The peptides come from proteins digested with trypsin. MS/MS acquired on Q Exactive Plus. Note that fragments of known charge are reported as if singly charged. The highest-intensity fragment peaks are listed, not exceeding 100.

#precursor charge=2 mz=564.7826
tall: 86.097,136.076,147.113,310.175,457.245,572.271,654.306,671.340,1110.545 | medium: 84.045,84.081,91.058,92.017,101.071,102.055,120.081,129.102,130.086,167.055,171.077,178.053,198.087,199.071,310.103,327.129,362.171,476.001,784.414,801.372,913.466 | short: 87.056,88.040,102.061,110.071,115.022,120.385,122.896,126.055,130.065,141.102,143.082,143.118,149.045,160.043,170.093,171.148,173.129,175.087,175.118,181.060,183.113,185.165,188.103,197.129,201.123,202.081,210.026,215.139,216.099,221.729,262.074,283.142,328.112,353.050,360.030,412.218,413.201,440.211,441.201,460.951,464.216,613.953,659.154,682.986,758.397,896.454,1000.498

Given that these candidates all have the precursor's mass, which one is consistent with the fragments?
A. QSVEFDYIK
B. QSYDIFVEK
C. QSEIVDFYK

C: QSEIVDFYK. b and y ions matched in the spectrum: 5 for A, 5 for B and 8 for C.

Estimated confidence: 0.99
Fragment ions:
- y(1) +K, 147.113
- y(2) +Y, 310.175
- y(3) +F, 457.245
- y(4) +D, 572.271
- y(5) +V, 671.340
- y(7) +EI, 913.466
- y(8) +S, 1000.498
- b(2) +QS, 216.099
- y(1)-H2O, 129.102
- y(1)-NH3, 130.086
- b(2)-H2O, 198.087
- b(2)-NH3, 199.071
- b(3)-H2O, 327.129
- b(3)-NH3, 328.112
- b(4)-H2O, 440.211
- b(4)-NH3, 441.201
- b(6)-H2O, 654.306
- b(7)-H2O, 801.372
- a(1), 101.071
- a(2), 188.103
- int VDF, 362.171
- E-H2O immonium, 84.045
- K-NH3 immonium, 84.081
- L/I immonium, 86.097
- D immonium, 88.040
- E immonium, 102.055
- F immonium, 120.081
- Y immonium, 136.076